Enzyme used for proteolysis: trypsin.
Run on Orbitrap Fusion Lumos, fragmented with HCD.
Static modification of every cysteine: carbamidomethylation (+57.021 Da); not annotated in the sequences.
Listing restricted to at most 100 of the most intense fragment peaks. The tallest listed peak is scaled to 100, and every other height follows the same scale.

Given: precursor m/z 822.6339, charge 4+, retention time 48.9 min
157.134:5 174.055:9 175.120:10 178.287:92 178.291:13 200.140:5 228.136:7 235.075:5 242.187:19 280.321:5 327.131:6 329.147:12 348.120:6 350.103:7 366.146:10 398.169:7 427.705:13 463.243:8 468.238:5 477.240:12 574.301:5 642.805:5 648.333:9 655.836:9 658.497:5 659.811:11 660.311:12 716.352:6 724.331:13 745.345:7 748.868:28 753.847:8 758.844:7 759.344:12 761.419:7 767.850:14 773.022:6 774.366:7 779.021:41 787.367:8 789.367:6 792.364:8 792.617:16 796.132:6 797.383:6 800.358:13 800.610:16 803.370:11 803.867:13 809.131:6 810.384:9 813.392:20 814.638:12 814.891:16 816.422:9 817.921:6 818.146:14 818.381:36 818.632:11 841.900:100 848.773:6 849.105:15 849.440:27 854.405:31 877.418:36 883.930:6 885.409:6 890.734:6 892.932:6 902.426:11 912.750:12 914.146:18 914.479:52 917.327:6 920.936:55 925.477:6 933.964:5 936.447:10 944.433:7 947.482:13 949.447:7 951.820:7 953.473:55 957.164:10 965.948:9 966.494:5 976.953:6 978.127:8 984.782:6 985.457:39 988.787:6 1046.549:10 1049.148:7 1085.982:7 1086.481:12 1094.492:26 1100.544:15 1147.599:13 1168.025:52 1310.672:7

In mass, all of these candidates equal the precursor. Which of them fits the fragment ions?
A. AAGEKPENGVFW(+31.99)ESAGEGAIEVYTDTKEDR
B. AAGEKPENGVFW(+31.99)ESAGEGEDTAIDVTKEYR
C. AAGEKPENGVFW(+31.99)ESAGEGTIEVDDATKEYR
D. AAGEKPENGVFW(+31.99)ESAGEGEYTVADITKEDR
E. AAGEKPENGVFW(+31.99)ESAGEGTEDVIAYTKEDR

D fits best.

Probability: 90%
Fragment annotation:
ion	m/z
y1+	175.120
b4+	329.147
W(+31.99)E internal	348.120
FW(+31.99) internal	366.146
PENG internal	398.169
b9++	427.705
b10-H2O++	468.238
b10++	477.240
y10++	574.301
y5+	648.333
y11++	655.836
b12++	659.811
b12++ isotope	660.311
b13++	724.331
y13++	748.868
b14-H2O++	758.844
b14-H2O++ isotope	759.344
y6+	761.419
b14++	767.850
y20+++	779.021
b8+	797.383
b15++	803.370
b15++ isotope	803.867
y14++	813.392
precursor-NH3++++	818.381
precursor-NH3++++ isotope	818.632
y15++	841.900
b9+	854.405
y16++	877.418
y17++	920.936
a10+	925.477
b10-NH3+	936.447
y25+++	944.433
y8+	947.482
b10+	953.473
y18-NH3++	976.953
y18++	985.457
y9+	1046.549
y28+++	1049.148
y19-NH3++	1085.982
y19-NH3++ isotope	1086.481
y19++	1094.492
b11+	1100.544
y10+	1147.599
y20++	1168.025
y11+	1310.672